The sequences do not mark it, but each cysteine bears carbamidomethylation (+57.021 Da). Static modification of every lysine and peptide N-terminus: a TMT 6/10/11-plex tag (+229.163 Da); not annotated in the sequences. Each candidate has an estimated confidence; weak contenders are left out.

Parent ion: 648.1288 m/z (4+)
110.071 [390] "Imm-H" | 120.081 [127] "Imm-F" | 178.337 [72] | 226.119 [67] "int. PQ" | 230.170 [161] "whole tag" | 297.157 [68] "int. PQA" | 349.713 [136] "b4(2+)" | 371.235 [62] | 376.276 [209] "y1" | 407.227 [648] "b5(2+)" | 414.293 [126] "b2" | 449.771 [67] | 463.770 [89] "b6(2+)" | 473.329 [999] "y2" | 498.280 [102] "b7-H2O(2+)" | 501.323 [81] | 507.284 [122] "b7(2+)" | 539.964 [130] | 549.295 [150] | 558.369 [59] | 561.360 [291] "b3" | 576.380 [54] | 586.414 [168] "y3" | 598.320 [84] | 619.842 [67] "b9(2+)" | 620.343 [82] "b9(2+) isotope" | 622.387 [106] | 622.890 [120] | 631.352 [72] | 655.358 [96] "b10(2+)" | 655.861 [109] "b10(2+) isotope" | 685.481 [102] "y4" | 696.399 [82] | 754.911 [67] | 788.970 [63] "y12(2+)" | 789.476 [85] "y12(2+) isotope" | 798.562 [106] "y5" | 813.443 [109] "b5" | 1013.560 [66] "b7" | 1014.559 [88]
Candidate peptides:
  LAFHDISPQAPTHFLVIPK	secure
PTMs: only the fixed ones; Monoisotopic mass: 2588.4885 Da; Precursor error: -0.9 ppm; Matched intensity: 78%; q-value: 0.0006; Species: Homo sapiens; Neutral mass: 2588.486 Da; Residues the ladder does not order: L1-A2, P8-Q9, P11-F14

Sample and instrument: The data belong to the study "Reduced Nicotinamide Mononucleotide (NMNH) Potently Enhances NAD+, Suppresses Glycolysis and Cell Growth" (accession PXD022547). Sampled organism(s): Homo sapiens. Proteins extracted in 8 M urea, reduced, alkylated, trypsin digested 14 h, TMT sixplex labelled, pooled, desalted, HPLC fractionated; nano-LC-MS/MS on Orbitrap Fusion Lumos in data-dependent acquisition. Sample conditions: material: cultured cells. The enzyme used for digestion was trypsin. MS/MS on Orbitrap Fusion Lumos, fragmentation by HCD.